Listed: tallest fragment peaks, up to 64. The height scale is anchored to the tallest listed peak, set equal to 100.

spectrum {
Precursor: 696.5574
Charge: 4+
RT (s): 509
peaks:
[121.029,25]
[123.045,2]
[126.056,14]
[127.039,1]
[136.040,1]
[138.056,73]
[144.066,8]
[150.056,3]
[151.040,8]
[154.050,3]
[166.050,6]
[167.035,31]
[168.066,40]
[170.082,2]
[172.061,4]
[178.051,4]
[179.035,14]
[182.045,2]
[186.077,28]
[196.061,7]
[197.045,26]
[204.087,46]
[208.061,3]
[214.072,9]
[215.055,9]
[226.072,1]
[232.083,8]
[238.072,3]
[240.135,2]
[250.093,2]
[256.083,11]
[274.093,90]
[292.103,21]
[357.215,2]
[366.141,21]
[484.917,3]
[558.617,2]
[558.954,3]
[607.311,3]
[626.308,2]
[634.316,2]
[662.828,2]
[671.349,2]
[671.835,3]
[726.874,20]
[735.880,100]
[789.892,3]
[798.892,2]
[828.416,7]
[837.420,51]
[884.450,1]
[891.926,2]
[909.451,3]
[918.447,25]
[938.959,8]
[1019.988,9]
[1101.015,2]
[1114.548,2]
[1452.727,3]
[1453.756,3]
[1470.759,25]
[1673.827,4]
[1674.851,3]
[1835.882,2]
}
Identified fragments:
884.45	y7
1114.55	y9 +TE
607.31	y10 2+ +V
357.22	b3 +EKV
634.32	b10 2+
662.83	b11 2+ +G
240.14	b2-H2O
138.06	HexNAc fragment
144.07	HexNAc fragment
168.07	HexNAc-2H2O
186.08	HexNAc-H2O
204.09	HexNAc
274.09	NeuAc-H2O
292.10	NeuAc
366.14	HexHexNAc
558.62	Y1 3+
735.88	Y0 2+
837.42	Y1 2+
1470.76	Y0
1673.83	Y1
558.95	Y1 3+ isotope
Peptide call: EKVT[Glycan:O-HexNAc2Hex2NeuAc2]EQHRQMGK 90%
Chemical formula: C110H183N25O56S
Monoisotopic mass: 2782.1961 Da
Share of listed intensity explained: 64%
From protein: Insulin-like growth factor-binding protein 2 (IGFBP2, P18065)
Observed mass: 2782.200 Da
Residues whose order the peaks leave open: E1-K2, T4-E5, Q6-M10

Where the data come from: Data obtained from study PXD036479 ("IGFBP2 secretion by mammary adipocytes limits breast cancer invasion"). Taxon: Homo sapiens. Experimental condition: material: conditioned medium; extract: GFP-trap immunoprecipitation after DTBP cross-linking. Proteolysis: trypsin. Acquisition: HCD on Q Exactive HF.